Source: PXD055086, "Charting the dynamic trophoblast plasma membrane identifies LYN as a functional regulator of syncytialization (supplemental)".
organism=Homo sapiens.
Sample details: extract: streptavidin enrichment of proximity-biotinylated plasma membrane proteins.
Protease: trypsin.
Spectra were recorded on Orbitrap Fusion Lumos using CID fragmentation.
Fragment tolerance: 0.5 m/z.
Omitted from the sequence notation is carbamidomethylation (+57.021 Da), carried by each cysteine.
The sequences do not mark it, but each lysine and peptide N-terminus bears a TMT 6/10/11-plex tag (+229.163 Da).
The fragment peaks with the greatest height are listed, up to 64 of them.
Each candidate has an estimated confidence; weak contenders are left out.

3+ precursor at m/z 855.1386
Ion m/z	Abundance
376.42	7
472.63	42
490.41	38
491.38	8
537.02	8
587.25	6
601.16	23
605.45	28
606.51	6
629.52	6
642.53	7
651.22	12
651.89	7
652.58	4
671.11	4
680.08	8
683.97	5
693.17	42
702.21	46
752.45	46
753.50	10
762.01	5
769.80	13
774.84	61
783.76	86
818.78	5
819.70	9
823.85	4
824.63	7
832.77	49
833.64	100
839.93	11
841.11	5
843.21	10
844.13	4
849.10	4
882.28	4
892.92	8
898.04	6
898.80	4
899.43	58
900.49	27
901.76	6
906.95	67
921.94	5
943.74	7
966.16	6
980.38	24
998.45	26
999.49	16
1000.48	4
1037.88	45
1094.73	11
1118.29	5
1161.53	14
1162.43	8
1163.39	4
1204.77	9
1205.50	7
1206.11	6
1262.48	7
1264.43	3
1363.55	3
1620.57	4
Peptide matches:
#1 KIQDEQTTYVFFDNK | 99%
Modified residues: only the fixed ones
Calculated mass: 2562.3938 Da
Mass error: +0.1 ppm
Matched intensity: 66%
Bonds covered: 11 of 14
Protein match: Junctional adhesion molecule C (JAM3, Q9BX67)
Taxon: Homo sapiens
Observed mass: 2562.394 Da
Fragment assignments: 376.42 [y1], 472.63 [b4²⁺], 490.41 [y2], 491.38 [y2 iso1], 537.02 [b5²⁺], 601.16 [b6²⁺], 605.45 [y3], 606.51 [y3 iso1], 642.53 [b7-H2O²⁺], 651.22 [b7²⁺], 693.17 [b8-H2O²⁺], 702.21 [b8²⁺], 752.45 [y4], 753.50 [y4 iso1], 783.76 [b9²⁺], 832.77 [b10²⁺], 899.43 [y5], 900.49 [y5 iso1], 906.95 [b11²⁺], 943.74 [b4], 998.45 [y6], 999.49 [y6 iso1], 1037.88 [b13²⁺], 1094.73 [b14²⁺], 1161.53 [y7], 1162.43 [y7 iso1], 1262.48 [y8], 1363.55 [y9]